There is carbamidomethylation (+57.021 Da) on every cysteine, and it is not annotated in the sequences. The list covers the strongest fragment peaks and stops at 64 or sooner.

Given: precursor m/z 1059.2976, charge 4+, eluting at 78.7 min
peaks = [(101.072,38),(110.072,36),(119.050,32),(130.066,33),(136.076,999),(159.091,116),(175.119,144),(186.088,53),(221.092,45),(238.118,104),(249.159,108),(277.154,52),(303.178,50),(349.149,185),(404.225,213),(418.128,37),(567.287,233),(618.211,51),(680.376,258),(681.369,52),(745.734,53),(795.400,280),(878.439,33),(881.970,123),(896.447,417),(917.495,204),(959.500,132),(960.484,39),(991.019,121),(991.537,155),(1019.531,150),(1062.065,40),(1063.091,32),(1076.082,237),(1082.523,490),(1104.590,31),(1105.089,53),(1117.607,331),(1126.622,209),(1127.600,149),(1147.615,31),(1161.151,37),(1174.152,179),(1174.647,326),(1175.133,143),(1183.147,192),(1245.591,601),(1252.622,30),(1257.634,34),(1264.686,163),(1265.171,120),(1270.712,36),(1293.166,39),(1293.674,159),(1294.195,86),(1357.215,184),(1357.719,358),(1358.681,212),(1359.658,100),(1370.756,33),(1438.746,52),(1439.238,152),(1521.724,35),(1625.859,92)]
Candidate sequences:
- STLTGVDREVIVNAAVHAFGLTLYGQYIYWTDLYTQR (prob. 99%)
Formula: C195H293N49O57
Precursor mass error: +1.8 ppm
Share of listed intensity explained: 82%
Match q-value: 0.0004
Protein match: Low-density lipoprotein receptor-related protein 2 (LRP2, P98164)
Position in protein: 2578-2614
Species: Homo sapiens
Precursor neutral mass: 4233.161 Da
Stretches of unproven order: S1-V12, N13-V16, G25-Q26
Peak annotations:
- immonium Q, 101.072
- immonium H, 110.072
- immonium Y, 136.076
- immonium W, 159.091
- y(1), 175.119
- internal NA, 186.088
- internal YG, 221.092
- internal LY-28, 249.159
- internal LY, 277.154
- y(2), 303.178
- internal YGQ, 349.149
- y(3), 404.225
- y(4), 567.287
- y(5), 680.376
- y(6), 795.400
- y(7)-18, 878.439
- b(17)(2+), 881.970
- y(7), 896.447
- b(18)(2+), 917.495
- b(27)(3+), 959.500
- b(19)(2+), 991.019
- b(20)(2+), 1019.531
- b(21)(2+), 1076.082
- y(8), 1082.523
- b(22)-18(2+), 1117.607
- b(22)(2+), 1126.622
- b(23)-18(2+), 1174.152
- b(23)-17(2+), 1174.647
- b(23)(2+), 1183.147
- y(9), 1245.591
- b(24)(2+), 1264.686
- b(12), 1270.712
- b(26)(2+), 1357.215
- b(26)(2+) iso1, 1357.719
- y(10), 1358.681
- b(27)(2+), 1438.746
- b(27)(2+) iso1, 1439.238
- y(11), 1521.724
- b(16), 1625.859

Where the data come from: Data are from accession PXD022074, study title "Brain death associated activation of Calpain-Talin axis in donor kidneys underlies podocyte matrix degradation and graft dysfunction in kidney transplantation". Species: Homo sapiens. Experimental condition: run type: fraction series; material: kidney cortex biopsy, pooled; fraction: gel slice 01. Protease used: trypsin. Instrument = Q Exactive HF.